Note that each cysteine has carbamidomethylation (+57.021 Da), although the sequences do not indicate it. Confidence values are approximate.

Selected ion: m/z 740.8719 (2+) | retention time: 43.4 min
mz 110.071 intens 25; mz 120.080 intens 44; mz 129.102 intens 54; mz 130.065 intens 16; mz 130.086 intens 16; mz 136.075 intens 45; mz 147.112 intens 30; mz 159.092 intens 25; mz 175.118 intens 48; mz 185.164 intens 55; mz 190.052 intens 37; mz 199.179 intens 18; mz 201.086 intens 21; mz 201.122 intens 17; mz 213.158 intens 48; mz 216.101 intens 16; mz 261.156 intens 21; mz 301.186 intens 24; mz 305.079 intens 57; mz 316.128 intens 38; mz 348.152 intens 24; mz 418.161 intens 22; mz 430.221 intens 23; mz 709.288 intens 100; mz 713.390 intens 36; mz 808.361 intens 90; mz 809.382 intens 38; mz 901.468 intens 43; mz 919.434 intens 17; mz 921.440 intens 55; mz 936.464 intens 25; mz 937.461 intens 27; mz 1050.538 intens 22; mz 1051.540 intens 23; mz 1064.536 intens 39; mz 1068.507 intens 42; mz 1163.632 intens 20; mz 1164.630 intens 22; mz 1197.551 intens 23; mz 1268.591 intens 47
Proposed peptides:
#1 LVAEFLVGSECTR	0.99
Mods: only the fixed ones
Chemical formula: C64H105N17O21S
Calculated monoisotopic mass: 1479.7392 Da
Explained intensity: 41%
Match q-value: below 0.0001
Organism: Homo sapiens
Peak identities: {"120.080": "imm(F)", "175.118": "y1", "185.164": "a2", "213.158": "b2", "348.152": "internal AEF", "709.288": "y6", "808.361": "y7", "921.440": "y8", "1068.507": "y9", "1197.551": "y10", "1268.591": "y11"}

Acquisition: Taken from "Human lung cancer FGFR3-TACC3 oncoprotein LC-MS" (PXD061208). The sample is from Homo sapiens. Recorded for this sample: strain: A549; material: cell lysate immunoprecipitate; extract: anti-FLAG immunoprecipitation. The peptides come from proteins digested with trypsin. Mass spectrometer Orbitrap Exploris 480, fragmentation HCD.